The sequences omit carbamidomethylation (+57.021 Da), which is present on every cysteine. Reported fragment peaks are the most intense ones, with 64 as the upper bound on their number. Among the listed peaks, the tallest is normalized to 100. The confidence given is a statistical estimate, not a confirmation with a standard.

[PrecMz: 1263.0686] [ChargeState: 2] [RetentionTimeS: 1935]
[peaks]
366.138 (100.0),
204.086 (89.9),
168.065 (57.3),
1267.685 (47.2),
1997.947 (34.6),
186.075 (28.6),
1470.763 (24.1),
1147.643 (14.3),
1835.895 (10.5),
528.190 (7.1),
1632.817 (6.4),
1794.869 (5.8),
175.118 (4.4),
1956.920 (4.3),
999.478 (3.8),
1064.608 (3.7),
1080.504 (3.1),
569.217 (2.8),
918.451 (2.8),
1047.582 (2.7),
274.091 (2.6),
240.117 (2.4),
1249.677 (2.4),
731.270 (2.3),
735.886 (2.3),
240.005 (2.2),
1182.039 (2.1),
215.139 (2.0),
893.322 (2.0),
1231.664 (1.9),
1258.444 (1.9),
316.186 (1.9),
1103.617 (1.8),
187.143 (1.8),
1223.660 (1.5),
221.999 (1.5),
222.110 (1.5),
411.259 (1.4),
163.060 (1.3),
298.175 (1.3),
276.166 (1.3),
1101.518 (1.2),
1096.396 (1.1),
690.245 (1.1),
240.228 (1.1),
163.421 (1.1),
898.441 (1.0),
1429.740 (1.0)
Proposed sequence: TLTLFN(HexNAc4Hex4)VTR
Confidence: 90%
Elemental formula: C104H173N17O54
Calculated mass: 2524.1314 Da
Intensity explained: 78%
Cleavages seen: 4 of 8
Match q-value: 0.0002
Neutral mass: 2524.123 Da
Assigned peaks:
HexNAc-2H2O 168.065
y1 175.118
HexNAc-H2O 186.075
a2 187.143
HexNAc 204.086
b2 215.139
y2 276.166
b3-H2O 298.175
b3 316.186
HexHexNAc 366.138
b4-H2O 411.259
Hex2HexNAc 528.190
Y2(2+) 735.886
Y0 1064.608
Y1 1267.685
Y2 1470.763
Y3 1632.817
Y4 1794.869
Y5 1956.920

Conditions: The protease used was trypsin. The spectra were recorded with HCD fragmentation.